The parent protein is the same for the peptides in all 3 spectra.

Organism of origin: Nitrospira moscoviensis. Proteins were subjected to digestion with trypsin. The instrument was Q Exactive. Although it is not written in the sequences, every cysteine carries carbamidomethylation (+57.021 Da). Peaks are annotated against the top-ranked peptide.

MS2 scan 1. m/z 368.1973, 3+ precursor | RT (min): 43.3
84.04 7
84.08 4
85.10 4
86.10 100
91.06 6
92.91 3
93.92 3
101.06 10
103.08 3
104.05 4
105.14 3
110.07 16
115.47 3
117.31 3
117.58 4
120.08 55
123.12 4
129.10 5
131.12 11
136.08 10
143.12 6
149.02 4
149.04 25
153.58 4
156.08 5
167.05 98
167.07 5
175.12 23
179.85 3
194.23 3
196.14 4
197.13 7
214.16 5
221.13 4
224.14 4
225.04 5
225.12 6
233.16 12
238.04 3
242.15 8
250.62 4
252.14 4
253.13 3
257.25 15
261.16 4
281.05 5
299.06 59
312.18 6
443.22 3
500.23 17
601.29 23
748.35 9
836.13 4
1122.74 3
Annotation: 175.12 is y1 +R, 312.18 is y2 +H, 443.22 is y3 +M, 500.23 is y4 +G, 250.62 is y4 2+, 601.29 is y5 +T, 748.35 is y6 +F, 242.15 is b2 +LQ, 224.14 is b2-H2O, 225.12 is b2-NH3, 214.16 is a2, 233.16 is int LF-CO, 261.16 is int LF, 84.04 is imm(Q-NH3), 86.10 is imm(L/I), 104.05 is imm(M), 110.07 is imm(H), 120.08 is imm(F)
Potential peptides:
1. LQLFTGMHR | 99%

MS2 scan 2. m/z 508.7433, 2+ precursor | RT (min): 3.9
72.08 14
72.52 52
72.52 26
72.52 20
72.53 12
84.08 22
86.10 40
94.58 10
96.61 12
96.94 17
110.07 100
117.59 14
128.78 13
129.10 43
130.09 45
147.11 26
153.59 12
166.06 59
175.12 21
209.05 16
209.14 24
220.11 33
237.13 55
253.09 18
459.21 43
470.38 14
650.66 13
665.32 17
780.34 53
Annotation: 147.11 is y1 +K, 665.32 is y6, 780.34 is y7 +D, 459.21 is y8 2+ +H, 237.13 is b2 +VH, 129.10 is y1-H2O, 130.09 is y1-NH3, 209.14 is a2, 253.09 is int HD, 72.08 is imm(V), 84.08 is imm(K-NH3), 86.10 is imm(L/I), 110.07 is imm(H)
Potential peptides:
1. VHDTGCSLK | 99%

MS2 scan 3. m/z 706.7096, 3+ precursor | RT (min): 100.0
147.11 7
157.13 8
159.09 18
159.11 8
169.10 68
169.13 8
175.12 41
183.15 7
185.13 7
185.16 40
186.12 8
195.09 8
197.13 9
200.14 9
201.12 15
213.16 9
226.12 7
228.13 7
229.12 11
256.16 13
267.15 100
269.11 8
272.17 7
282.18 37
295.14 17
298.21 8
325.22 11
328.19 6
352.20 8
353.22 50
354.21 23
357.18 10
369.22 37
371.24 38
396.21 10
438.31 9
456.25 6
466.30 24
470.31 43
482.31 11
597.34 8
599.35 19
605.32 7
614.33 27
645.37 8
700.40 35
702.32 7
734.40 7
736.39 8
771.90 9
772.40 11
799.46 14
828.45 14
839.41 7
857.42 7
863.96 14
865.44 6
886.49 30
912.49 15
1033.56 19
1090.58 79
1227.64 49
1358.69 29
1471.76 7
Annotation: 175.12 is y1 +R, 371.24 is y3 +PV, 186.12 is y3 2+, 470.31 is y4 +V, 599.35 is y5 +E, 700.40 is y6 +T, 799.46 is y7 +V, 886.49 is y8 +S, 1033.56 is y9 +F, 1090.58 is y10 +G, 1227.64 is y11 +H, 614.33 is y11 2+, 1358.69 is y12 +M, 1471.76 is y13 +L, 736.39 is y13 2+, 771.90 is y14 2+ +A, 828.45 is y15 2+ +L, 863.96 is y16 2+ +A, 912.49 is y17 2+ +P, 295.14 is b2 +FF, 354.21 is y3-NH3, 605.32 is y11-H2O 2+, 865.44 is b16-H2O 2+, 267.15 is a2, 157.13 is int AL-CO, 169.10 is int PA, 169.13 is int VP-CO, 185.13 is int AL, 195.09 is int HG, 197.13 is int VP, 201.12 is int VT, 229.12 is int EV, 256.16 is int ALA, 269.11 is int MH, 282.18 is int PAL, 298.21 is int LAL, 353.22 is int PALA, 466.30 is int PALAL, 597.34 is int PALALM, 772.40 is y14 2+ M+1
Potential peptides:
1. FFPALALMHGFSVTEVPVR | 99%

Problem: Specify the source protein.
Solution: Glycosyl transferase, family 2 (NITMOv2_4432, A0A0K2GJK4).

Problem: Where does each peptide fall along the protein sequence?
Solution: VHDTGCSLK (157-165), LQLFTGMHR (175-183), FFPALALMHGFSVTEVPVR (184-202).

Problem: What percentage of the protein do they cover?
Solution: 37 out of 244 residues (15%).